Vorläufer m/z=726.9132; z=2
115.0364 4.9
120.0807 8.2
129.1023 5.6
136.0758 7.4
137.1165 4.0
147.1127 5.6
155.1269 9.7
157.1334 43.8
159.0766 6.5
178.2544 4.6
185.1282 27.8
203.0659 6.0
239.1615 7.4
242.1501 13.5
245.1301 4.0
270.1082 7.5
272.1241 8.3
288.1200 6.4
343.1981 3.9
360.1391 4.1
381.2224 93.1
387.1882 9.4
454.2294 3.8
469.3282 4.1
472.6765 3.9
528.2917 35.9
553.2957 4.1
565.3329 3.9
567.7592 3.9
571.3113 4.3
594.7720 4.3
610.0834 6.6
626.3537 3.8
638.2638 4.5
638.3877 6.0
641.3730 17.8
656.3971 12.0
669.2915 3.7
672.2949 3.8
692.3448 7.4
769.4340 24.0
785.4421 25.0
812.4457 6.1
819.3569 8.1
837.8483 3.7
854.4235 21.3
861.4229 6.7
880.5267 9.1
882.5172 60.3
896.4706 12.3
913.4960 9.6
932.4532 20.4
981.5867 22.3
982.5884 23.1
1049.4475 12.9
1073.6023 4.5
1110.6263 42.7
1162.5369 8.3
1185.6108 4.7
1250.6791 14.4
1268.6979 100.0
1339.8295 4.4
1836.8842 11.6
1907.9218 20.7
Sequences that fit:
* ALGTEVIQLFPEK(+8) (0.99)
Mods: a heavy SILAC label on K13
Chemical formula: C61[13C]6H109N13[15N]2O20
Error: +0.2 ppm
Intensity explained: 66%
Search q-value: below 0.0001
Taxon: Homo sapiens
Neutral mass: 1451.812 Da
What each peak is: 155.1269 -> y1 +K(+8); 381.2224 -> y3 +PE; 528.2917 -> y4 +F; 641.3730 -> y5 +L; 769.4340 -> y6 +Q; 882.5172 -> y7 +I; 981.5867 -> y8 +V; 1110.6263 -> y9 +E; 1268.6979 -> y11 +GT; 185.1282 -> b2 +AL; 242.1501 -> b3 +G; 343.1981 -> b4 +T; 571.3113 -> b6 +EV; 812.4457 -> b8 +IQ; 137.1165 -> y1-H2O; 1250.6791 -> y11-H2O; 454.2294 -> b5-H2O; 553.2957 -> b6-H2O; 157.1334 -> a2; 159.0766 -> int. GT; 245.1301 -> int. FP; 270.1082 -> int. GTE-H2O; 288.1200 -> int. GTE; 387.1882 -> int. GTEV; 120.0807 -> Imm-F; 982.5884 -> y8 iso1

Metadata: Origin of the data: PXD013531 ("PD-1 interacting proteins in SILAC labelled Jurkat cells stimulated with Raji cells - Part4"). Species of origin: Homo sapiens. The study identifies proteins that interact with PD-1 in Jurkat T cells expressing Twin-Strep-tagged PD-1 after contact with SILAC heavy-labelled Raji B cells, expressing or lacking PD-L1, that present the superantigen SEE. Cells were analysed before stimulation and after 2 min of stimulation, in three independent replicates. The proteins underwent trypsin digestion. Which instrument? Orbitrap Fusion Lumos. Fragment peaks have been charge-reduced to 1+ wherever their charge could be determined.